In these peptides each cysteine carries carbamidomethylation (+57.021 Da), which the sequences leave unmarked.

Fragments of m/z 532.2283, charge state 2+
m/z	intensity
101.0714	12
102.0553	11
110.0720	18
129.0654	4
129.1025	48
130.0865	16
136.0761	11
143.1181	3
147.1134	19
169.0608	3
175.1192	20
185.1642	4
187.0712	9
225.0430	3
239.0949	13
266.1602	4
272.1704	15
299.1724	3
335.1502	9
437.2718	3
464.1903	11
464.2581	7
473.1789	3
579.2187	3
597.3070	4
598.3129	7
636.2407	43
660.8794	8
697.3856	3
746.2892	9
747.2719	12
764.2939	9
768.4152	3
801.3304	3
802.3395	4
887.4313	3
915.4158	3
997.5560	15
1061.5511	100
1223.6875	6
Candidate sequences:
#1 EGLQGDECR [0.99]
PTMs: only the fixed ones
Chemical formula: C40H66N14O18S
Precursor error: +1.9 ppm
Share of listed intensity explained: 32%
Bond coverage: 7 of 8
Organism: Trypanosoma brucei
Measured neutral mass: 1062.442 Da
Residues the ladder does not order: E1-G2
Fragment annotation: 175.1192: y1, 335.1502: y2, 464.1903: y3, 579.2187: y4, 636.2407: y5, 764.2939: y6, 187.0712: b2, 746.2892: y6-H2O, 747.2719: y6-NH3, 169.0608: b2-H2O, 102.0553: a1, 299.1724: int GLQ, 101.0714: imm. Q

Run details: Taxonomy: Trypanosoma brucei. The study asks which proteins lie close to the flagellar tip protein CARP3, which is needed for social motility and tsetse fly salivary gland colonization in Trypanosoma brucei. Proteins were proteolysed with trypsin. Acquisition instrument: Q Exactive. Peaks come from MaxQuant's processed lists, in which most multiply charged fragments are given as 1+.